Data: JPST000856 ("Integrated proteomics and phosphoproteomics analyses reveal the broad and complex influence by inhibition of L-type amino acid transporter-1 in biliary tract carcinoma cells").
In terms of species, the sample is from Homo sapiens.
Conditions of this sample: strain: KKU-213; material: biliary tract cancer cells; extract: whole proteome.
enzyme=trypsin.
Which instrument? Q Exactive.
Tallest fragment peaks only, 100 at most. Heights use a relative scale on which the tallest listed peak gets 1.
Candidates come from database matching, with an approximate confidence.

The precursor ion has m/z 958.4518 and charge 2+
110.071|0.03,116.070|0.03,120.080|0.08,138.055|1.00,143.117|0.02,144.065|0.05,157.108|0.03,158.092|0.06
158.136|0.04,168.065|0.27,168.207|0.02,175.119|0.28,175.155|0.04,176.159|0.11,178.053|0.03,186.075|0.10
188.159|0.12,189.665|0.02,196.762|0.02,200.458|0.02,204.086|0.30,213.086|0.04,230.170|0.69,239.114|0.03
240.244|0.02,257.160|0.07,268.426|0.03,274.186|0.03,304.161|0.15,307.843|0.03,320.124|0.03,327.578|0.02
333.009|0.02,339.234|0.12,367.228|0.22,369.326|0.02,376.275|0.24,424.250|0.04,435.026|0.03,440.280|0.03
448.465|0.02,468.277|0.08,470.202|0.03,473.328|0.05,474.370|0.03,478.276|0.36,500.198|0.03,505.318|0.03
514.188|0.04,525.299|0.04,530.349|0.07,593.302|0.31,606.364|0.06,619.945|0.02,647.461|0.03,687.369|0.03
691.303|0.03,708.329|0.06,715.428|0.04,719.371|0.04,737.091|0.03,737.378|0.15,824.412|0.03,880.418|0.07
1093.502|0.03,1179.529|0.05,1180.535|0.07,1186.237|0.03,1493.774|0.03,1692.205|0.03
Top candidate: (tmt)-HTGPN(deam)SPDTAN(deam)DGFVR (secure, 99%)
Monoisotopic mass: 1914.8911 Da
Matched intensity: 46%
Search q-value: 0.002
Measured neutral mass: 1914.889 Da
Interpreted peaks: 110.071 (immonium H) | 120.080 (immonium F) | 157.108 (y1-H2O+) | 158.092 (y1-NH3+) | 175.119 (y1+) | 230.170 (intact tag) | 257.160 (y2-NH3+) | 274.186 (y2+) | 320.124 (internal-DGF) | 339.234 (a1+) | 367.228 (b1+) | 440.280 (a2+) | 468.277 (b2+) | 478.276 (y4+) | 500.198 (internal-PDTAN(deam)) | 525.299 (b3+) | 593.302 (y5+) | 691.303 (y6-NH3+) | 708.329 (y6+) | 719.371 (b5-H2O+) | 737.378 (b5+) | 824.412 (b6+) | 880.418 (y8+) | 1179.529 (y11+) | 1180.535 (y11+ M+1)